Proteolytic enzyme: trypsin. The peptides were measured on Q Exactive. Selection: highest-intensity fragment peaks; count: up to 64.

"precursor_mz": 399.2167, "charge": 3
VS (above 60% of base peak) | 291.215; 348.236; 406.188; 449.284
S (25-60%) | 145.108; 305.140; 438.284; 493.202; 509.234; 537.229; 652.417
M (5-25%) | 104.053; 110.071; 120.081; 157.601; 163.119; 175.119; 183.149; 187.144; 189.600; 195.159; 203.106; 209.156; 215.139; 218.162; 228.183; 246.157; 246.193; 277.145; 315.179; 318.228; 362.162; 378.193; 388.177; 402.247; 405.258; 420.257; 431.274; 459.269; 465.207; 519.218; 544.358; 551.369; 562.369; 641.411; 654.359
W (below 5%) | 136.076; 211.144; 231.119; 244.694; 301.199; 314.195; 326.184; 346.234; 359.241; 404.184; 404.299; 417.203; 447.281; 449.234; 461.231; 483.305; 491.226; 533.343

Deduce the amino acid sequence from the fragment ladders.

Given a precursor m/z of 399.2167 and a charge of 3+, the neutral mass equals 1194.628 Da.

y ladder from the C-terminus, baseline water + proton = 19.018:
y1 291.215: +272.197 = K(+144.10)
y2 348.236: +57.021 = G
y3 449.284: +101.048 = T
y4 562.369: +113.085 = L/I
What remains between the final y ion and the whole peptide (MH+)? 633.27 = an unread stretch

b series, read from the N-terminus, starting from a proton (1.007):
b1 305.140: +304.133 = C(+57.02) with the terminal +144.10
b2 406.188: +101.048 = T
b3 537.229: +131.041 = M

b 537.229 plus y 562.369 differs from the neutral mass plus two protons by 97.04 = P

Result: [iTRAQ4plex]-C[Carbamidomethyl]TMPLTGK[iTRAQ4plex], 1194.634 Da (calculated). The steps do not tell L from I, so the letters chosen there are not shown by the ladders.

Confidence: 0.99
Interpreted peaks:
y1 +K[iTRAQ4plex] 291.215
y2 +G 348.236
y3 +T 449.284
y4 +L 562.369
b1 +[iTRAQ4plex]-C[Carbamidomethyl] 305.140
b2 +T 406.188
b3 +M 537.229
y3-H2O 431.274
y4-H2O 544.358
y5-H2O 641.411
b2-H2O 388.177
b3-H2O 519.218
a1 277.145
a2 378.193
a3 509.234
internal-PL-CO 183.149
internal-LT-CO 187.144
internal-PL 211.144
internal-LT 215.139
immonium M 104.053
cleaved tag 145.108